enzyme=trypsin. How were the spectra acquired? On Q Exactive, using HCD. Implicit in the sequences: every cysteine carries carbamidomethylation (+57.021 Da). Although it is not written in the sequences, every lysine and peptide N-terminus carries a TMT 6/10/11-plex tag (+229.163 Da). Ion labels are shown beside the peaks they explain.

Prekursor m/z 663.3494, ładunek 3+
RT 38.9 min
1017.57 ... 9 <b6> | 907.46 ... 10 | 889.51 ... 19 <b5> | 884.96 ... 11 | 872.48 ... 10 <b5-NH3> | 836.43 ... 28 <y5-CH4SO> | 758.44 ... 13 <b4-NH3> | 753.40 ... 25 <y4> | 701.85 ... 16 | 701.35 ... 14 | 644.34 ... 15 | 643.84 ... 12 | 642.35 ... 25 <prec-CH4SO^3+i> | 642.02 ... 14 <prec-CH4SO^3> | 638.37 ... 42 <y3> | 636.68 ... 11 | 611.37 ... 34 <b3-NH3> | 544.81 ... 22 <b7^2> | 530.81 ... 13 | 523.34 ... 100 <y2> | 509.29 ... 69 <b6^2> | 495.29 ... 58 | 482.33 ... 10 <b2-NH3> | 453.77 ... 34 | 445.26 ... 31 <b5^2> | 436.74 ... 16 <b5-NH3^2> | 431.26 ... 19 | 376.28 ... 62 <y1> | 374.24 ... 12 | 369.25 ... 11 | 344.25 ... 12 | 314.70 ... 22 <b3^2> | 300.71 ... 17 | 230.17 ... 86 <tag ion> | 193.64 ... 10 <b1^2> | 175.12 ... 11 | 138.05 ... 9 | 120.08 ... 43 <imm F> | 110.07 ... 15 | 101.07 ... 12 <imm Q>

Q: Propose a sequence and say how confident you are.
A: RLEFNQAM[Oxidation]DDFK, probability 99%

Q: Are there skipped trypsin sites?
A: 1, on the C-terminal side of R1.

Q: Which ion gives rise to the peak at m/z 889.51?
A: m/z 889.51 is due to b5, that is, the first 5 residues (RLEFN), charge 1+.

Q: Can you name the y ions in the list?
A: y1, y2, y3 and y4.

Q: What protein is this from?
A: CUE domain-containing protein 1 (Cuedc1, Q8R3V6), residues 48 to 59.